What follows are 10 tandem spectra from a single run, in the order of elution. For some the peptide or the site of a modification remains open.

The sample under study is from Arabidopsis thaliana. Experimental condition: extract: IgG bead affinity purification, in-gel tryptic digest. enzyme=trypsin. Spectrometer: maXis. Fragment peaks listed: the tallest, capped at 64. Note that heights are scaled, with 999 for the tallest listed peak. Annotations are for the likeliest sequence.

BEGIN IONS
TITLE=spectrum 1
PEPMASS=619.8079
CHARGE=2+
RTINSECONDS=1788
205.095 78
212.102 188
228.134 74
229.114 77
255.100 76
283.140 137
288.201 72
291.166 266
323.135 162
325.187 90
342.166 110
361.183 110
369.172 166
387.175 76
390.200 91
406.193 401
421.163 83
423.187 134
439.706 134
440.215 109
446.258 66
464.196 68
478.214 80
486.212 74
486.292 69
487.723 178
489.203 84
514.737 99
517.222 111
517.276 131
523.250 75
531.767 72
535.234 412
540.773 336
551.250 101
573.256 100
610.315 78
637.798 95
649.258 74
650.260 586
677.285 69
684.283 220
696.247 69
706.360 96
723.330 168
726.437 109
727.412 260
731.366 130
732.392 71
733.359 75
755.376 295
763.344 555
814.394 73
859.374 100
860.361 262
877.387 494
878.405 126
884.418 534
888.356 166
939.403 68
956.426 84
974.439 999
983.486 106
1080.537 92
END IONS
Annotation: y3 = 361.183, y7 = 755.376, y8 = 884.418, y9 = 983.486, y10 = 1080.537, y10++ = 540.773, y10-H2O++ = 531.767, b6-H2O = 523.250, a3 = 228.134
Leading candidate: SAPVEGSHLEGR (85%)
Monoisotopic mass: 1237.6051 Da | Precursor mass error: -3.1 ppm | Bonds covered: 5 of 11 | Order taken from the database: S1-A2, G6-L9, E10-R12

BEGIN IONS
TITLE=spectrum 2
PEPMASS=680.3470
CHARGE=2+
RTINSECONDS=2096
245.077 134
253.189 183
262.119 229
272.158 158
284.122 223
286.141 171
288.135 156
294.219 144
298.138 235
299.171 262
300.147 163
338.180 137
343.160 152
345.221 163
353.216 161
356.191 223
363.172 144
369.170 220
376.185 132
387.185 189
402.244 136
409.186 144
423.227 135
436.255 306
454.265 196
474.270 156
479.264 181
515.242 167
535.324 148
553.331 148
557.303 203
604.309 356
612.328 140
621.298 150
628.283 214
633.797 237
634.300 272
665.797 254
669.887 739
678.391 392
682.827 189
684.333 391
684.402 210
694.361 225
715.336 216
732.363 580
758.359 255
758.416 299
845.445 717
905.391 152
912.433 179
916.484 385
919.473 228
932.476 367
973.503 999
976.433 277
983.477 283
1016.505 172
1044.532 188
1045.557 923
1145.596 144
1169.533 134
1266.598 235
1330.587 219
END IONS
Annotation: y3 = 345.221, y4 = 474.270, y7 = 758.416, y9 = 1016.505
Leading candidate: QTIEEVNAELGR via the M+1 peak (35%)

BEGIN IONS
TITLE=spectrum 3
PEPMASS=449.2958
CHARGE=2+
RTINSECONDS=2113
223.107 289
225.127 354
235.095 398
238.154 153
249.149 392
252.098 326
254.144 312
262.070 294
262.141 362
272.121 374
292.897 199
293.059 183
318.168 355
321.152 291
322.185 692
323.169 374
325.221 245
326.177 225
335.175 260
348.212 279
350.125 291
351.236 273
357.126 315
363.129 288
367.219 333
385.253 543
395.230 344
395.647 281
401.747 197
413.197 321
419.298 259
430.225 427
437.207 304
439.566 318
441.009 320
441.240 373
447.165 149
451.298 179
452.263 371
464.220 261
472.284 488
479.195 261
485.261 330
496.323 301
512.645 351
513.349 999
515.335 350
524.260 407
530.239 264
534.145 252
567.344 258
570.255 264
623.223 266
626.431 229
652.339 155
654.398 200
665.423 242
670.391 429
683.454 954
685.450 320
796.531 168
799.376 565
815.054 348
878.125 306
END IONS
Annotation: y3 = 385.253, y4 = 513.349, y5 = 626.431, y6 = 683.454, y7 = 796.531, y4-NH3 = 496.323, b3-H2O = 254.144
Leading candidate: TLGIKPIR (80%)

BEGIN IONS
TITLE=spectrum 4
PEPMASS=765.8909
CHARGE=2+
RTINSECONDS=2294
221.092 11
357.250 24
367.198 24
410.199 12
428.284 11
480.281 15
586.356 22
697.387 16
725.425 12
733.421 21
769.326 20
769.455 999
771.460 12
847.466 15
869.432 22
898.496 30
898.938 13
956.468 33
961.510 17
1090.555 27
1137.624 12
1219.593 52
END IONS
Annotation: y3 = 357.250, y9 = 869.432, y10 = 956.468
Leading candidate: LQAYVSGPN(+0.98)GEGPLK (45%)

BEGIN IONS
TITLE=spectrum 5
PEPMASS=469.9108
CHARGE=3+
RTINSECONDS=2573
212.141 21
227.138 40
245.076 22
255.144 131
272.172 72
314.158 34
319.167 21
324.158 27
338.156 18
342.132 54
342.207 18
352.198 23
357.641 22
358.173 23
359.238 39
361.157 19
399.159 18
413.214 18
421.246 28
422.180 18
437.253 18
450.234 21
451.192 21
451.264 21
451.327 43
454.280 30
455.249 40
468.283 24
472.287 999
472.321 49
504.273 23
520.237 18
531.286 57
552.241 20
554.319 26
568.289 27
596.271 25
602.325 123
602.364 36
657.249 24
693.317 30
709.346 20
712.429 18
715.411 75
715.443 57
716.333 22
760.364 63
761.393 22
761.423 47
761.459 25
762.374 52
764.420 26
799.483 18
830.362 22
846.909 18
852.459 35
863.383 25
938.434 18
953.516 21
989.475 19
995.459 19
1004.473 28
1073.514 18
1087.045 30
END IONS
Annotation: y3 = 359.238, y5 = 531.286, y6 = 602.325, y7 = 715.411, y8 = 852.459, y9 = 953.516, b3 = 342.132, b6 = 693.317, b6-H2O++ = 338.156
Leading candidate: PDELTHIAGDLAR (90%)
Monoisotopic mass: 1406.7154 Da | Precursor mass error: -3.4 ppm | Bonds covered: 7 of 12 | Order taken from the database: P1-E3, G9-D10, L11-R13

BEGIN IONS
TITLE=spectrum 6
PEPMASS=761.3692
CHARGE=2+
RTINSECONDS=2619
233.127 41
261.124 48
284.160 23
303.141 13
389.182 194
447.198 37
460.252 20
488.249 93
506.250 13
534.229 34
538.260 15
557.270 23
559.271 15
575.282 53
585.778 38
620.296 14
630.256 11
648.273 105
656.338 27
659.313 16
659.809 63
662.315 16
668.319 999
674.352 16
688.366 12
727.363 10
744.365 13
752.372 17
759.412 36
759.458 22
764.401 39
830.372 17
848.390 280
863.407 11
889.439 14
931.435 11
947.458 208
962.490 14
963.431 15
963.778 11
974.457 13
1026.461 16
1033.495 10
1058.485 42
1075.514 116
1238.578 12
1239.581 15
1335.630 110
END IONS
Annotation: y7 = 848.390, y8 = 947.458, b2 = 303.141, b4 = 447.198, b5 = 575.282, b6 = 674.352, b8 = 974.457, b11++ = 659.809, y7-H2O = 830.372, b5-H2O = 557.270, b6-H2O = 656.338, parent-H2O++ = 752.372
Leading candidate: (+42.01)-M(+15.99)LGSKVYHSQEGK (70%)

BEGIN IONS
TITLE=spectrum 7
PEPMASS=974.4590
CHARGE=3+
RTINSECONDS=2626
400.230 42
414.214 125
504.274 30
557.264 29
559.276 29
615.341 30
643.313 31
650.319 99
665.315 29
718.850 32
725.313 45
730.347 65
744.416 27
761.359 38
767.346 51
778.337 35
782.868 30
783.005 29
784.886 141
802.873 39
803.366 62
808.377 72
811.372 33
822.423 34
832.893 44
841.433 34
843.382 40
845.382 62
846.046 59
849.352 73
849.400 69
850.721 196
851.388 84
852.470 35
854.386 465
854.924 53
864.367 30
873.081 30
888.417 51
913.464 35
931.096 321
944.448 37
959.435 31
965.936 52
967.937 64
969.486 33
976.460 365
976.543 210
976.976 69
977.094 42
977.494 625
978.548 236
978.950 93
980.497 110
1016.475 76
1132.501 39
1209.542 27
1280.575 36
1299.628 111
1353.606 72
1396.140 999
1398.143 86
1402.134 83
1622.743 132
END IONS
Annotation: y3 = 400.230, y5 = 643.313, y6 = 730.347, y8 = 888.417, y10 = 1016.475, y13 = 1299.628, y13++ = 650.319, y16++ = 784.886, b4 = 414.214, b15 = 1353.606, b18 = 1622.743
Leading candidate: WGVAPPAEN(+0.98)GSASGAPTAPSVGASASDQPQR (75%)

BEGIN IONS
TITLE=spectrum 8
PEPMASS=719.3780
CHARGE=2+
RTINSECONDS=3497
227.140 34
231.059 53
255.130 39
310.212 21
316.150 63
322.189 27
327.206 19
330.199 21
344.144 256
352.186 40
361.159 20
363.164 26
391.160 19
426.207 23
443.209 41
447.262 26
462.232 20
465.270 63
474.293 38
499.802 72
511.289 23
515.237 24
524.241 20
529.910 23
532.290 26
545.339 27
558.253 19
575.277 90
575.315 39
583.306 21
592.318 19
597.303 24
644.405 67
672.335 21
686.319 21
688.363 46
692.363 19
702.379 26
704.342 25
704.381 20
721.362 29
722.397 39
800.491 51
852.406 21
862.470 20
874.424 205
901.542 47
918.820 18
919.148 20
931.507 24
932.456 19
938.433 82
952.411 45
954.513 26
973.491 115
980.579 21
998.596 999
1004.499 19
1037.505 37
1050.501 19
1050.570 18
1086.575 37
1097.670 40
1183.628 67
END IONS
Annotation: y5 = 575.277, y6 = 688.363, y8 = 874.424, y9 = 973.491, y10 = 1086.575, y11 = 1183.628, y11++ = 592.318, b2 = 255.130, b3 = 352.186, b4 = 465.270, y5-NH3 = 558.253, b4-H2O = 447.262, a2 = 227.140, PLV internal = 310.212
Leading candidate: (+26.02)-DLPLVGEIPSSER (85%)
Monoisotopic mass: 1436.7511 Da | Precursor mass error: -6.7 ppm | Bonds covered: 6 of 12 | Order taken from the database: D1-L2, G6-E7, P9-R13

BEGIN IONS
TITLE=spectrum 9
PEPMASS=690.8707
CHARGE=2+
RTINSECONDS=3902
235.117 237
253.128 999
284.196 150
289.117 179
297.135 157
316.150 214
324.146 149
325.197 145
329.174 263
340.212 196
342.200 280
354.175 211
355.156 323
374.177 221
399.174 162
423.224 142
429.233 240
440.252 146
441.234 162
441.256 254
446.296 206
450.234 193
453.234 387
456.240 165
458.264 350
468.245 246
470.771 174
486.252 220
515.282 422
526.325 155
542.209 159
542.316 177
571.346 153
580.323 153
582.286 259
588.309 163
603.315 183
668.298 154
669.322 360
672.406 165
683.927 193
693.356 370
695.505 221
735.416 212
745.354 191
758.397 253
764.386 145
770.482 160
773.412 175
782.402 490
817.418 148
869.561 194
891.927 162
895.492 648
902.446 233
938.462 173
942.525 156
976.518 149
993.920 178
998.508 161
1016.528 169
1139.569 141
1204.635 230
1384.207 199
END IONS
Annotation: y2 = 253.128, y3 = 354.175, y5 = 582.286, y6 = 669.322, y7 = 782.402, y8 = 895.492, b5 = 486.252, y2-H2O = 235.117, y7-H2O = 764.386, b4-H2O = 355.156, b5-H2O = 468.245, LSD internal = 316.150, DLL internal = 342.200, LSDL internal = 429.233
Leading candidate: GLSDLLLSEVTPH (99%)
Monoisotopic mass: 1379.7296 Da | Precursor mass error: -2.0 ppm | Bonds covered: 6 of 12 | Order taken from the database: G1-L5, E9-V10, P12-H13

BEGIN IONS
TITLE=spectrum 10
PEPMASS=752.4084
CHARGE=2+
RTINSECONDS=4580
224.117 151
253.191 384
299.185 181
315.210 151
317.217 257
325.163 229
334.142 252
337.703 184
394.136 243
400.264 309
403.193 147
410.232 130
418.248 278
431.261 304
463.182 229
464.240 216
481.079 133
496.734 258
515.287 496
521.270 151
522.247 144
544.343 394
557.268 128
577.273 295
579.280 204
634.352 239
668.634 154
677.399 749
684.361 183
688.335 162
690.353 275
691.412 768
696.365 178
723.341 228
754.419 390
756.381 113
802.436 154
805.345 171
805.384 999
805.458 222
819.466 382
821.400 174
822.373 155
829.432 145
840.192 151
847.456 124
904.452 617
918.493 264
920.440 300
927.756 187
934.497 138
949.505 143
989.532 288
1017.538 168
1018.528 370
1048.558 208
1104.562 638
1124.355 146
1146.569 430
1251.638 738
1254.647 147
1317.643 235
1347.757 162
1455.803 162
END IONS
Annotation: y5 = 521.270, y6 = 634.352, y8 = 847.456, y9 = 918.493, y10 = 989.532, y11 = 1104.562, y12 = 1251.638, b2 = 253.191, b3 = 400.264, b4 = 515.287, y4-NH3 = 403.193, FDA internal = 334.142
Leading candidate: (+26.02)-ILFDAANVLTGSTR (90%)
Monoisotopic mass: 1502.8093 Da | Precursor mass error: -4.7 ppm | Bonds covered: 7 of 13 | Order taken from the database: I1-L2, N7-V8, T10-R14